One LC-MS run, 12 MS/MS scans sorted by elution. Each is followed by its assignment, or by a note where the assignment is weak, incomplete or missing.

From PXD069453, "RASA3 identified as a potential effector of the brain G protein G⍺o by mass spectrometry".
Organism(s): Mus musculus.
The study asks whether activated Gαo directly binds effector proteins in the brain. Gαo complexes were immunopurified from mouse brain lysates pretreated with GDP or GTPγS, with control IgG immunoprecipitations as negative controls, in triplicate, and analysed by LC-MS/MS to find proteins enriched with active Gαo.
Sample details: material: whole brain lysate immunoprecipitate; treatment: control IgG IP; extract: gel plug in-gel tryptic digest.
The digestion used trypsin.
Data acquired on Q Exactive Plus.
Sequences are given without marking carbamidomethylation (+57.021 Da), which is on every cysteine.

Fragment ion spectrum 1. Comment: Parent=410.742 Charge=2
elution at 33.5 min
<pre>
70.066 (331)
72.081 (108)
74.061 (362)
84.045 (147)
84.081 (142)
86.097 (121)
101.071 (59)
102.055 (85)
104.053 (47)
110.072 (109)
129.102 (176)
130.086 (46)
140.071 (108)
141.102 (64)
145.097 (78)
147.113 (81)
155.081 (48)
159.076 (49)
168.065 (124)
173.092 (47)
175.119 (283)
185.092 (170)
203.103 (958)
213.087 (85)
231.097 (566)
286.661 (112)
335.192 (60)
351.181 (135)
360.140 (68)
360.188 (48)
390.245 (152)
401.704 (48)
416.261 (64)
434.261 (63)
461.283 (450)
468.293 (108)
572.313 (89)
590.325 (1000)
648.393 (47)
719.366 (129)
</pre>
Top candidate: ATTLVTSK (90%)
Modified residues: none; Chemical formula: C35H65N9O13
Matched peaks:
<pre>
70.066 (331) "n/a"
72.081 (108) "imm(V)"
74.061 (362) "imm(T)"
84.045 (147) "n/a"
84.081 (142) "imm(K-NH3)"
86.097 (121) "imm(L/I)"
101.071 (59) "n/a"
102.055 (85) "n/a"
104.053 (47) "n/a"
110.072 (109) "n/a"
129.102 (176) "y1-H2O+"
130.086 (46) "y1-NH3+"
140.071 (108) "n/a"
141.102 (64) "n/a"
145.097 (78) "a2+"
147.113 (81) "y1+"
155.081 (48) "b2-H2O+"
159.076 (49) "n/a"
168.065 (124) "n/a"
173.092 (47) "b2+"
175.119 (283) "n/a"
185.092 (170) "n/a"
203.103 (958) "n/a"
213.087 (85) "n/a"
231.097 (566) "n/a"
286.661 (112) "n/a"
335.192 (60) "y3+"
351.181 (135) "n/a"
360.140 (68) "n/a"
360.188 (48) "n/a"
390.245 (152) "n/a"
401.704 (48) "n/a"
416.261 (64) "n/a"
434.261 (63) "y4+"
461.283 (450) "n/a"
468.293 (108) "n/a"
572.313 (89) "n/a"
590.325 (1000) "n/a"
648.393 (47) "y6+"
719.366 (129) "n/a"
</pre>

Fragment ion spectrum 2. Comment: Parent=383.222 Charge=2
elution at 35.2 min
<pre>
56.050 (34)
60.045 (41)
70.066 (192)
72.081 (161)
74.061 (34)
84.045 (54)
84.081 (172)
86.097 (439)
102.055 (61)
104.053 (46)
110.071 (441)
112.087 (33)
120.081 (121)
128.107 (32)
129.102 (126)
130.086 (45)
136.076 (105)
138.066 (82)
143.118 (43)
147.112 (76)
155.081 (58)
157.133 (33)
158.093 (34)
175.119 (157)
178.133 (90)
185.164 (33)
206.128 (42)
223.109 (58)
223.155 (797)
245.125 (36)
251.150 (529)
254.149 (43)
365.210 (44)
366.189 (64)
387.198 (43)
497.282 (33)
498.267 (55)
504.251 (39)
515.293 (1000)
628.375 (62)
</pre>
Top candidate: HLPGVSR (95%)
Modified residues: none; Chemical formula: C33H56N12O9
Matched peaks:
<pre>
56.050 (34) "n/a"
60.045 (41) "imm(S)"
70.066 (192) "imm(P)"
72.081 (161) "imm(V)"
74.061 (34) "n/a"
84.045 (54) "n/a"
84.081 (172) "n/a"
86.097 (439) "imm(L/I)"
102.055 (61) "n/a"
104.053 (46) "n/a"
110.071 (441) "imm(H)"
112.087 (33) "imm(R-NH3)"
120.081 (121) "n/a"
128.107 (32) "n/a"
129.102 (126) "n/a"
130.086 (45) "n/a"
136.076 (105) "n/a"
138.066 (82) "n/a"
143.118 (43) "n/a"
147.112 (76) "n/a"
155.081 (58) "PG internal"
157.133 (33) "n/a"
158.093 (34) "y1-NH3+"
175.119 (157) "y1+"
178.133 (90) "n/a"
185.164 (33) "n/a"
206.128 (42) "n/a"
223.109 (58) "n/a"
223.155 (797) "a2+"
245.125 (36) "y2-NH3+"
251.150 (529) "b2+"
254.149 (43) "PGV internal"
365.210 (44) "n/a"
366.189 (64) "n/a"
387.198 (43) "n/a"
497.282 (33) "y5-H2O+"
498.267 (55) "y5-NH3+"
504.251 (39) "n/a"
515.293 (1000) "y5+"
628.375 (62) "y6+"
</pre>

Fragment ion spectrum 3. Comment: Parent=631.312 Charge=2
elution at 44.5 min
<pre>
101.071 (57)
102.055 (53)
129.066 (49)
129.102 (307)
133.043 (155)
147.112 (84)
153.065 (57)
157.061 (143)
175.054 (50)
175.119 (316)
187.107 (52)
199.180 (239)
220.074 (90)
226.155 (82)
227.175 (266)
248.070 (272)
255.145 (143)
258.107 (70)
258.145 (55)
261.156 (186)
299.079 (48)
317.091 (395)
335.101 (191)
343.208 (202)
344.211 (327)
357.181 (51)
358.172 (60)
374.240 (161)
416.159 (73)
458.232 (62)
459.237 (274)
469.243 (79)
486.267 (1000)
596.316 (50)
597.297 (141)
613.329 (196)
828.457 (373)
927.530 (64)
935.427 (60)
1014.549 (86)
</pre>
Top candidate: CSSVTLQPGANK (99%)
Modified residues: only the fixed ones; Chemical formula: C51H88N16O19S
Matched peaks:
<pre>
101.071 (57) "imm(Q)"
102.055 (53) "n/a"
129.066 (49) "GA internal"
129.102 (307) "y1-H2O+"
133.043 (155) "a1+"
147.112 (84) "y1+"
153.065 (57) "n/a"
157.061 (143) "n/a"
175.054 (50) "n/a"
175.119 (316) "n/a"
187.107 (52) "SV internal"
199.180 (239) "n/a"
220.074 (90) "a2+"
226.155 (82) "n/a"
227.175 (266) "n/a"
248.070 (272) "b2+"
255.145 (143) "n/a"
258.107 (70) "n/a"
258.145 (55) "n/a"
261.156 (186) "y2+"
299.079 (48) "n/a"
317.091 (395) "b3-H2O+"
335.101 (191) "b3+"
343.208 (202) "n/a"
344.211 (327) "n/a"
357.181 (51) "n/a"
358.172 (60) "n/a"
374.240 (161) "n/a"
416.159 (73) "b4-H2O+"
458.232 (62) "n/a"
459.237 (274) "n/a"
469.243 (79) "y5-NH3+"
486.267 (1000) "y5+"
596.316 (50) "n/a"
597.297 (141) "y6-NH3+"
613.329 (196) "n/a"
828.457 (373) "y8+"
927.530 (64) "y9+"
935.427 (60) "n/a"
1014.549 (86) "y10+"
</pre>

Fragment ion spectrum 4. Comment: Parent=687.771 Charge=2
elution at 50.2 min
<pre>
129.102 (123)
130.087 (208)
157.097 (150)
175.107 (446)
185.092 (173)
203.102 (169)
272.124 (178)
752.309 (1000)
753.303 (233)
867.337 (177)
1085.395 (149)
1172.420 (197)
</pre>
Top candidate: TTSSMDPSDM[Oxidation]MR (45%) or TTSSMDPSDMM[Oxidation]R (45%)
The doubt is over which residue is modified.
Matched peaks, taking the likeliest candidate:
<pre>
129.102 (123) "n/a"
130.087 (208) "n/a"
157.097 (150) "n/a"
175.107 (446) "a2+"
185.092 (173) "b2-H2O+"
203.102 (169) "b2+"
272.124 (178) "b3-H2O+"
752.309 (1000) "y6+"
753.303 (233) "n/a"
867.337 (177) "y7+"
1085.395 (149) "y9+"
1172.420 (197) "y10+"
</pre>

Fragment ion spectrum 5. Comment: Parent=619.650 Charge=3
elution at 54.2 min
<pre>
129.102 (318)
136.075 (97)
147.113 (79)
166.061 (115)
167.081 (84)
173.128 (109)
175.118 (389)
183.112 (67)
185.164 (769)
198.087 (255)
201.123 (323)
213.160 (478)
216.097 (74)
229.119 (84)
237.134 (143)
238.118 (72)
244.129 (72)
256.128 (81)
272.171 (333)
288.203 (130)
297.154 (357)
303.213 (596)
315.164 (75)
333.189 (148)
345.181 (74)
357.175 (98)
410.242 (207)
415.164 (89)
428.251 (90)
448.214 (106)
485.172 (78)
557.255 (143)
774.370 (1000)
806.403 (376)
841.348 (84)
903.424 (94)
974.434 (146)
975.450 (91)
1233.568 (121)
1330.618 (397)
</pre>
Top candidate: LVNTVPSATAEPGDSDKR (90%)
Modified residues: none; Chemical formula: C77H129N23O30
Matched peaks:
<pre>
129.102 (318) "n/a"
136.075 (97) "n/a"
147.113 (79) "n/a"
166.061 (115) "n/a"
167.081 (84) "n/a"
173.128 (109) "TV-CO internal"
175.118 (389) "y1+"
183.112 (67) "TV-H2O internal"
185.164 (769) "a2+"
198.087 (255) "NT-H2O internal"
201.123 (323) "TV internal"
213.160 (478) "b2+"
216.097 (74) "NT internal"
229.119 (84) "n/a"
237.134 (143) "n/a"
238.118 (72) "PSA-H2O internal"
244.129 (72) "DK internal"
256.128 (81) "PSA internal"
272.171 (333) "n/a"
288.203 (130) "n/a"
297.154 (357) "VNT-H2O internal"
303.213 (596) "y2+"
315.164 (75) "VNT internal"
333.189 (148) "n/a"
345.181 (74) "n/a"
357.175 (98) "PSAT internal"
410.242 (207) "b4-H2O+"
415.164 (89) "n/a"
428.251 (90) "b4+"
448.214 (106) "n/a"
485.172 (78) "n/a"
557.255 (143) "PSATAE internal"
774.370 (1000) "y7+"
806.403 (376) "n/a"
841.348 (84) "n/a"
903.424 (94) "y8+"
974.434 (146) "n/a"
975.450 (91) "n/a"
1233.568 (121) "y12+"
1330.618 (397) "y13+"
</pre>

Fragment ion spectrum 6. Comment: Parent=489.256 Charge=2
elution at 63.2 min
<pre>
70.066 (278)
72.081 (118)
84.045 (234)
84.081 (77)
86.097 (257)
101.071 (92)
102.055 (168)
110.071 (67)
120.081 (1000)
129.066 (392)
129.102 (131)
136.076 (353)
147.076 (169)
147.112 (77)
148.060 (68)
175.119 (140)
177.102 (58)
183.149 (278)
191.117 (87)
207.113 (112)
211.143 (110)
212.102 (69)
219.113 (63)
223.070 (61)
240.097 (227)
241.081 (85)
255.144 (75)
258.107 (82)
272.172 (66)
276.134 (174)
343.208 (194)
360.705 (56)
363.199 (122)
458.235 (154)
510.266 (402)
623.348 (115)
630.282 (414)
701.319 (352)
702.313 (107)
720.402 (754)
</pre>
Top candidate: EQPIFSTR (99%)
Modified residues: none; Chemical formula: C43H68N12O14
Matched peaks:
<pre>
70.066 (278) "imm(P)"
72.081 (118) "n/a"
84.045 (234) "imm(E-H2O)"
84.081 (77) "n/a"
86.097 (257) "imm(L/I)"
101.071 (92) "imm(Q)"
102.055 (168) "a1+"
110.071 (67) "n/a"
120.081 (1000) "imm(F)"
129.066 (392) "n/a"
129.102 (131) "n/a"
136.076 (353) "n/a"
147.076 (169) "n/a"
147.112 (77) "n/a"
148.060 (68) "n/a"
175.119 (140) "y1+"
177.102 (58) "n/a"
183.149 (278) "PI-CO internal"
191.117 (87) "n/a"
207.113 (112) "n/a"
211.143 (110) "PI internal"
212.102 (69) "n/a"
219.113 (63) "n/a"
223.070 (61) "n/a"
240.097 (227) "b2-H2O+"
241.081 (85) "b2-NH3+"
255.144 (75) "n/a"
258.107 (82) "b2+"
272.172 (66) "n/a"
276.134 (174) "n/a"
343.208 (194) "n/a"
360.705 (56) "y6++"
363.199 (122) "y3+"
458.235 (154) "n/a"
510.266 (402) "y4+"
623.348 (115) "y5+"
630.282 (414) "n/a"
701.319 (352) "n/a"
702.313 (107) "n/a"
720.402 (754) "y6+"
</pre>

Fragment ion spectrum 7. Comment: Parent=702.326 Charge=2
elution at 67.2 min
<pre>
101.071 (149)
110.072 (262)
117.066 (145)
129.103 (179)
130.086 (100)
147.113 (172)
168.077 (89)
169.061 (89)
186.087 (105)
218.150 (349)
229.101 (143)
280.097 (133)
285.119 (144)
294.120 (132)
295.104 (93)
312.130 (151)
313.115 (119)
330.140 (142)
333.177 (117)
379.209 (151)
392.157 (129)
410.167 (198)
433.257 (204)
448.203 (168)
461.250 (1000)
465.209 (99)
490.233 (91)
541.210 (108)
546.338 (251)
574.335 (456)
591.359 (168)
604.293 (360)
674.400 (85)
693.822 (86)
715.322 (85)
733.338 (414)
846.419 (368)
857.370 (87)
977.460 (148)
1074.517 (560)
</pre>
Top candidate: QGGSPMIEGVDDAK (99%)
Modified residues: none; Chemical formula: C57H94N16O23S
Matched peaks:
<pre>
101.071 (149) "a1+"
110.072 (262) "n/a"
117.066 (145) "n/a"
129.103 (179) "y1-H2O+"
130.086 (100) "y1-NH3+"
147.113 (172) "y1+"
168.077 (89) "b2-H2O+"
169.061 (89) "b2-NH3+"
186.087 (105) "b2+"
218.150 (349) "y2+"
229.101 (143) "PM internal"
280.097 (133) "n/a"
285.119 (144) "n/a"
294.120 (132) "n/a"
295.104 (93) "n/a"
312.130 (151) "b4-H2O+"
313.115 (119) "b4-NH3+"
330.140 (142) "b4+"
333.177 (117) "y3+"
379.209 (151) "n/a"
392.157 (129) "n/a"
410.167 (198) "b5-NH3+"
433.257 (204) "n/a"
448.203 (168) "y4+"
461.250 (1000) "n/a"
465.209 (99) "n/a"
490.233 (91) "n/a"
541.210 (108) "b6-NH3+"
546.338 (251) "n/a"
574.335 (456) "n/a"
591.359 (168) "n/a"
604.293 (360) "y6+"
674.400 (85) "n/a"
693.822 (86) "n/a"
715.322 (85) "y7-H2O+"
733.338 (414) "y7+"
846.419 (368) "y8+"
857.370 (87) "n/a"
977.460 (148) "y9+"
1074.517 (560) "y10+"
</pre>

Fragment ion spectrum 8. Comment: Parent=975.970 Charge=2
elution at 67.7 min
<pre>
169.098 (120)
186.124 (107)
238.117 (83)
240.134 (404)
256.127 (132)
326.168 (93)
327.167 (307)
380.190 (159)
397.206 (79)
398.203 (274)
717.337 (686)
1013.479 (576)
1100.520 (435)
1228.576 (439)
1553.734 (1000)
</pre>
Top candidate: ASPAAPLDGASPAQPSCPTR (90%)
Modified residues: only the fixed ones; Chemical formula: C81H131N25O29S
Matched peaks:
<pre>
169.098 (120) "PA internal"
186.124 (107) "n/a"
238.117 (83) "b3-H2O+"
240.134 (404) "PAA internal"
256.127 (132) "b3+"
326.168 (93) "n/a"
327.167 (307) "b4+"
380.190 (159) "b5-H2O+"
397.206 (79) "APLD internal"
398.203 (274) "b5+"
717.337 (686) "y6+"
1013.479 (576) "y9+"
1100.520 (435) "y10+"
1228.576 (439) "y12+"
1553.734 (1000) "y15+"
</pre>

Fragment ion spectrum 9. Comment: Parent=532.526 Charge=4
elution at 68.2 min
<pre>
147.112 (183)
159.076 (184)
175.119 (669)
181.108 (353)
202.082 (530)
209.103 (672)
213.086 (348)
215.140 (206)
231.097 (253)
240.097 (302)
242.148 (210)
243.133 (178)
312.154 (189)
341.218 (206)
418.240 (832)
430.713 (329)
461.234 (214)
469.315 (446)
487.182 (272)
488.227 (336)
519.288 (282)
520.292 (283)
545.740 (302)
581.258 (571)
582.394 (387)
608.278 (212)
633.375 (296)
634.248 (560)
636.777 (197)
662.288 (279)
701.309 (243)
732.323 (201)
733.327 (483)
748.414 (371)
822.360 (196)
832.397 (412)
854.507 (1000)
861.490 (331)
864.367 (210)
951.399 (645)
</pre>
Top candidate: KIQVLQQQADDAEERAER (90%)
Modified residues: none; Chemical formula: C87H147N29O33
Matched peaks:
<pre>
147.112 (183) "n/a"
159.076 (184) "n/a"
175.119 (669) "y1+"
181.108 (353) "n/a"
202.082 (530) "n/a"
209.103 (672) "n/a"
213.086 (348) "n/a"
215.140 (206) "n/a"
231.097 (253) "n/a"
240.097 (302) "n/a"
242.148 (210) "n/a"
243.133 (178) "n/a"
312.154 (189) "n/a"
341.218 (206) "IQV internal"
418.240 (832) "n/a"
430.713 (329) "y7++"
461.234 (214) "n/a"
469.315 (446) "b4+"
487.182 (272) "n/a"
488.227 (336) "y8++"
519.288 (282) "n/a"
520.292 (283) "n/a"
545.740 (302) "y9++"
581.258 (571) "y10++"
582.394 (387) "b5+"
608.278 (212) "n/a"
633.375 (296) "n/a"
634.248 (560) "n/a"
636.777 (197) "y11-NH3++"
662.288 (279) "n/a"
701.309 (243) "n/a"
732.323 (201) "n/a"
733.327 (483) "n/a"
748.414 (371) "n/a"
822.360 (196) "n/a"
832.397 (412) "n/a"
854.507 (1000) "n/a"
861.490 (331) "n/a"
864.367 (210) "n/a"
951.399 (645) "n/a"
</pre>

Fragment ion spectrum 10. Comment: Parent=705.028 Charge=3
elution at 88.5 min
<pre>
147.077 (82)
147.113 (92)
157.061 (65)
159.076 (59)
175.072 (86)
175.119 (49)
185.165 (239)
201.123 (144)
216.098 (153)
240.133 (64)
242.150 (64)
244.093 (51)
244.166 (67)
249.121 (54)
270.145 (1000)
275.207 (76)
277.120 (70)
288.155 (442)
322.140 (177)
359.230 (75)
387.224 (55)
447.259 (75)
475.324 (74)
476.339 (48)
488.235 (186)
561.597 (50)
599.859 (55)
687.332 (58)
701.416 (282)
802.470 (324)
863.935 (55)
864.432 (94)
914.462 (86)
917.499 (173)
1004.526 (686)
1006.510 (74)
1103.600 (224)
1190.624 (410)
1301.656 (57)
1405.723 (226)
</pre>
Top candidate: SSLVSAYSQSVSDTPESIKK (99%)
Modified residues: none; Chemical formula: C90H149N23O35
Matched peaks:
<pre>
147.077 (82) "a2+"
147.113 (92) "y1+"
157.061 (65) "b2-H2O+"
159.076 (59) "SA internal"
175.072 (86) "b2+"
175.119 (49) "n/a"
185.165 (239) "n/a"
201.123 (144) "SL internal"
216.098 (153) "SQ internal"
240.133 (64) "n/a"
242.150 (64) "n/a"
244.093 (51) "n/a"
244.166 (67) "n/a"
249.121 (54) "n/a"
270.145 (1000) "b3-H2O+"
275.207 (76) "y2+"
277.120 (70) "n/a"
288.155 (442) "b3+"
322.140 (177) "SAY internal"
359.230 (75) "a4+"
387.224 (55) "b4+"
447.259 (75) "n/a"
475.324 (74) "y4+"
476.339 (48) "n/a"
488.235 (186) "n/a"
561.597 (50) "n/a"
599.859 (55) "n/a"
687.332 (58) "n/a"
701.416 (282) "y6+"
802.470 (324) "y7+"
863.935 (55) "y16++"
864.432 (94) "y16++ 13C"
914.462 (86) "n/a"
917.499 (173) "y8+"
1004.526 (686) "y9+"
1006.510 (74) "n/a"
1103.600 (224) "y10+"
1190.624 (410) "y11+"
1301.656 (57) "y12-NH3+"
1405.723 (226) "y13+"
</pre>

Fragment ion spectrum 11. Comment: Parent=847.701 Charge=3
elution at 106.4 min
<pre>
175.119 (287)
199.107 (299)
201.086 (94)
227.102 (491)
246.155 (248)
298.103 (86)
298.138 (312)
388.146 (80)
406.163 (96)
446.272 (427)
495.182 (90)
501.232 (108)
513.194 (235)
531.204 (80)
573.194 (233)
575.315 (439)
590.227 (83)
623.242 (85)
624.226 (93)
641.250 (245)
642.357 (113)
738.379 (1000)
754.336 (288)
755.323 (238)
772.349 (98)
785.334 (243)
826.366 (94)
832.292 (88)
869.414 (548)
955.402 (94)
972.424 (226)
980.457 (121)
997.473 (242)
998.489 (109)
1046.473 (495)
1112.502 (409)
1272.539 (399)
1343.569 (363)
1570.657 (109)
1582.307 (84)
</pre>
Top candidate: EGENTQIAEPEACDQMYESLAR (99%)
Modified residues: only the fixed ones; Chemical formula: C103H161N29O42S2
Matched peaks:
<pre>
175.119 (287) "y1+"
199.107 (299) "EP-CO internal"
201.086 (94) "AE internal"
227.102 (491) "EP internal"
246.155 (248) "y2+"
298.103 (86) "b3-H2O+"
298.138 (312) "AEP internal"
388.146 (80) "n/a"
406.163 (96) "n/a"
446.272 (427) "y4+"
495.182 (90) "n/a"
501.232 (108) "n/a"
513.194 (235) "b5-H2O+"
531.204 (80) "b5+"
573.194 (233) "PEACD internal"
575.315 (439) "y5+"
590.227 (83) "n/a"
623.242 (85) "n/a"
624.226 (93) "n/a"
641.250 (245) "b6-H2O+"
642.357 (113) "n/a"
738.379 (1000) "y6+"
754.336 (288) "b7-H2O+"
755.323 (238) "b7-NH3+"
772.349 (98) "b7+"
785.334 (243) "y13++"
826.366 (94) "b8-NH3+"
832.292 (88) "n/a"
869.414 (548) "y7+"
955.402 (94) "b9-NH3+"
972.424 (226) "b9+"
980.457 (121) "y8-NH3+"
997.473 (242) "y8+"
998.489 (109) "n/a"
1046.473 (495) "n/a"
1112.502 (409) "y9+"
1272.539 (399) "y10+"
1343.569 (363) "y11+"
1570.657 (109) "n/a"
1582.307 (84) "n/a"
</pre>

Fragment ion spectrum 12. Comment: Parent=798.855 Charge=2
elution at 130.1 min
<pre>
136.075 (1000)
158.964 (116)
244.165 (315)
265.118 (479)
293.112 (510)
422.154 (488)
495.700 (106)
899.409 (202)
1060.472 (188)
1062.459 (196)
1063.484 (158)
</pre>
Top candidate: YEELYCFSFNPK (90%)
Modified residues: only the fixed ones; Chemical formula: C75H101N15O22S
Matched peaks:
<pre>
136.075 (1000) "imm(Y)"
158.964 (116) "n/a"
244.165 (315) "y2+"
265.118 (479) "a2+"
293.112 (510) "b2+"
422.154 (488) "b3+"
495.700 (106) "n/a"
899.409 (202) "y7+"
1060.472 (188) "n/a"
1062.459 (196) "y8+"
1063.484 (158) "n/a"
</pre>